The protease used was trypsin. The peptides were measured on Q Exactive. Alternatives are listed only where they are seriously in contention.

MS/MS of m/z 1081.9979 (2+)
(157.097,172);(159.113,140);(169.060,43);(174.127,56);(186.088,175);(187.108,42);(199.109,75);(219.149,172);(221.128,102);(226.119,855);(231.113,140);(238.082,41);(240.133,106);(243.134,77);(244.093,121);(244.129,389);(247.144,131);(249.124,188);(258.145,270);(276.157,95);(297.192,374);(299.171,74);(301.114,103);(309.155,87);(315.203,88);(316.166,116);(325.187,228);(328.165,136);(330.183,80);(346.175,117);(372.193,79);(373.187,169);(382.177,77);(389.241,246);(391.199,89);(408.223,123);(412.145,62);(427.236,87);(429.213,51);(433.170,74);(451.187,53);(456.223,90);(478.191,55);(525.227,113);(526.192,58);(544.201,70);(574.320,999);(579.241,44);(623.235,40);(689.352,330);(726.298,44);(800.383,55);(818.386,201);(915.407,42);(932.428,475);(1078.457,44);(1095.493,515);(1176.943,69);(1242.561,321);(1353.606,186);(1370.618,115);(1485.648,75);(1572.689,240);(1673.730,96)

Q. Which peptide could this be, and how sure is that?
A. VGSVFTSDQFYNEDGQLEK - 0.99

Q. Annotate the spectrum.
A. 276.157 = y2, 389.241 = y3, 574.320 = y5, 689.352 = y6, 818.386 = y7, 932.428 = y8, 1095.493 = y9, 1242.561 = y10, 1370.618 = y11, 1485.648 = y12, 1572.689 = y13, 1673.730 = y14, 157.097 = b2, 244.129 = b3, 258.145 = y2-H2O, 800.383 = y7-H2O, 915.407 = y8-NH3, 1078.457 = y9-NH3, 1353.606 = y11-NH3, 226.119 = b3-H2O, 325.187 = b4-H2O, 159.113 = internal SV-CO, 186.088 = internal GQ, 187.108 = internal SV, 219.149 = internal VF-CO, 221.128 = internal FT-CO, 231.113 = internal FT-H2O, 243.134 = internal LE, 244.093 = internal DQ, 247.144 = internal VF, 249.124 = internal FT, 299.171 = internal GQL, 301.114 = internal DGQ, 391.199 = internal GSVF, 478.191 = internal SDQF

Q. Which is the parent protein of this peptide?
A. Purine nucleoside phosphorylase DeoD-type (deoD, A0A0B6AX33), residues 150 to 168.

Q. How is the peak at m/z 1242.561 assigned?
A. m/z 1242.561: y10, the last 10 residues (FYNEDGQLEK), charge 1+.

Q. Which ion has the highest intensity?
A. The ion y5 accounts for m/z 574.320: the last 5 residues (GQLEK), charge 1+.